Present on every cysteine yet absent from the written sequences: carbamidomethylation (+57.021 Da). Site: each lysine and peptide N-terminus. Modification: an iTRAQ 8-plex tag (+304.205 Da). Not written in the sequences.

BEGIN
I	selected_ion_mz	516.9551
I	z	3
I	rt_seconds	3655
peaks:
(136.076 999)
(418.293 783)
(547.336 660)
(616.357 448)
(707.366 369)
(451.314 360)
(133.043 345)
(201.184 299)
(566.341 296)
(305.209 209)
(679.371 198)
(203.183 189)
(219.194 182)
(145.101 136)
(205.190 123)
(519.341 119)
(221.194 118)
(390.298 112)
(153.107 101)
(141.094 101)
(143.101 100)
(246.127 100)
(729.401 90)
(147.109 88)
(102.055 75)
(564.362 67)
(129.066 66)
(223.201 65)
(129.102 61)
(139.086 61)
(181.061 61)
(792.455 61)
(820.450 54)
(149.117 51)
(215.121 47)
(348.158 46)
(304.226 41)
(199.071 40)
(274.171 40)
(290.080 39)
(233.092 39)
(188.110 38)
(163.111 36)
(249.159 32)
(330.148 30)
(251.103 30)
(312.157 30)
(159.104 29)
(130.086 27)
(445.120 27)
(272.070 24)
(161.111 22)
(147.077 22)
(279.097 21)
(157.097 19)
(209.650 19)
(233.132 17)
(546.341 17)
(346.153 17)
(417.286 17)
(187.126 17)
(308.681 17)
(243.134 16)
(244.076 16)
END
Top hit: LECLYDK, 0.99
Theoretical neutral mass: 1547.8479 Da; Precursor error: -2.8 ppm; Explained intensity: 61%; Bond coverage: 6 of 6; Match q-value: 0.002; Source protein: Protein transport protein Sec31A (Sec31a, Q9Z2Q1); Residues the ladder does not order: none
Explained peaks:
- y1+, 451.314
- y2+, 566.341
- y3+, 729.401
- b1+, 418.293
- b2+, 547.336
- b3+, 707.366
- b4+, 820.450
- a1+, 390.298
- a2+, 519.341
- a3+, 679.371
- a4+, 792.455
- YD-CO internal, 251.103
- EC-H2O internal, 272.070
- YD internal, 279.097
- EC internal, 290.080
- E immonium, 102.055
- C(cam) immonium, 133.043
- Y immonium, 136.076
- cleaved tag, 305.209

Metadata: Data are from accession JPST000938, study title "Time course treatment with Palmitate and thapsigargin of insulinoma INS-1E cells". Organism(s): Rattus rattus. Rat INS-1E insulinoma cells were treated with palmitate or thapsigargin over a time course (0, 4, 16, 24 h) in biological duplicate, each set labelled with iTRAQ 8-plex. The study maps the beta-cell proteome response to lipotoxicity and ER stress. Conditions of this sample: material: INS-1E insulinoma cells; strain: INS-1E. Cleaved with trypsin. Mass spectrometer: LTQ Orbitrap Velos. Fragmentation method: HCD.